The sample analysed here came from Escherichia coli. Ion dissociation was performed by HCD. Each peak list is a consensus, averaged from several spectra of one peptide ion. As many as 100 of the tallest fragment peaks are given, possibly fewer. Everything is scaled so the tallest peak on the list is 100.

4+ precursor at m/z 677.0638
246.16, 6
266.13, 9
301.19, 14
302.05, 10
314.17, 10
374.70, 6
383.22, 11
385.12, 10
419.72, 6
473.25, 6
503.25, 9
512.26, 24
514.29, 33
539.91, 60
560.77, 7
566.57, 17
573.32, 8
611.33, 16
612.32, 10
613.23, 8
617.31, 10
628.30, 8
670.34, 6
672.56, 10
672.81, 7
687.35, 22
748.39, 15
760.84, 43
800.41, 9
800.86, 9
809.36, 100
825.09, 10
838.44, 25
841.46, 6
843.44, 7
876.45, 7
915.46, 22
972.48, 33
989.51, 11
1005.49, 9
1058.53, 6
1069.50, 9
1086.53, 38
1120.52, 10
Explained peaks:
246.16 → y2 +AR
383.22 → y3 +H
512.26 → y4 +E
611.33 → y5 +V
748.39 → y6 +H
374.70 → y6^2
876.45 → y7 +Q
1005.49 → y8 +E
503.25 → y8^2
1120.52 → y9 +D
560.77 → y9^2
617.31 → y10^2 +L
473.25 → b5
687.35 → b7 +VD
915.46 → b9 +LD
972.48 → b10 +G
1086.53 → b11 +N
1069.50 → b11-NH3
1058.53 → a11
672.56 → prec-H2O^4
672.81 → prec-NH3^4
266.13 → internal QH
Potential peptides:
  SGATRVDLDGNPCGELDEQHVEHAR | 99%
PTMs: none
Calculated mass: 2704.2260 Da